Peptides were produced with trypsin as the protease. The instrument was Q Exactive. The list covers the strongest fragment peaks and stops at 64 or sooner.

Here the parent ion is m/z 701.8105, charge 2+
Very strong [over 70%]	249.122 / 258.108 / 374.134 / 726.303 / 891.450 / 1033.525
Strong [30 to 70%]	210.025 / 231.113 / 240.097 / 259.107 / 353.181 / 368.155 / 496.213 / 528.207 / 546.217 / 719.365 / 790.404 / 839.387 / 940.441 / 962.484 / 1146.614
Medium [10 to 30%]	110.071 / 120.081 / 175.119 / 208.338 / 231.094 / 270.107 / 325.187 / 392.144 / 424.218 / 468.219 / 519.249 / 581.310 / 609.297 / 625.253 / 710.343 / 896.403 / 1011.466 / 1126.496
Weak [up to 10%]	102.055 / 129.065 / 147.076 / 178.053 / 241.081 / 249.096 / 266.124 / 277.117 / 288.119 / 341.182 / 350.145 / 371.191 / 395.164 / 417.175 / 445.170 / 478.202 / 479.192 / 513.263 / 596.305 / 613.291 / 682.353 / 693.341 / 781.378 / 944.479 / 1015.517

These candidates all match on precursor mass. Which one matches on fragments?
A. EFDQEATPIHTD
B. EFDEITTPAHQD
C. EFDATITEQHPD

C, peptide EFDATITEQHPD.

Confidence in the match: high, 99%
Peak assignments: a1 = 102.06 | Imm-H = 110.07 | Imm-F = 120.08 | y2 = 231.09 | int(EQ-H2O) = 240.10 | a2 = 249.12 | int(EQ) = 258.11 | b2-H2O = 259.11 | int(QH) = 266.12 | int(DAT-H2O) = 270.11 | b2 = 277.12 | int(DAT) = 288.12 | y3-H2O = 350.15 | y3 = 368.16 | b3-H2O = 374.13 | b3 = 392.14 | int(EQH) = 395.16 | b4-H2O = 445.17 | y4-H2O = 478.20 | y4-NH3 = 479.19 | y4 = 496.21 | b5-H2O = 546.22 | y5 = 625.25 | y6 = 726.30 | y7 = 839.39 | y8 = 940.44 | y9 = 1011.47 | y10 = 1126.50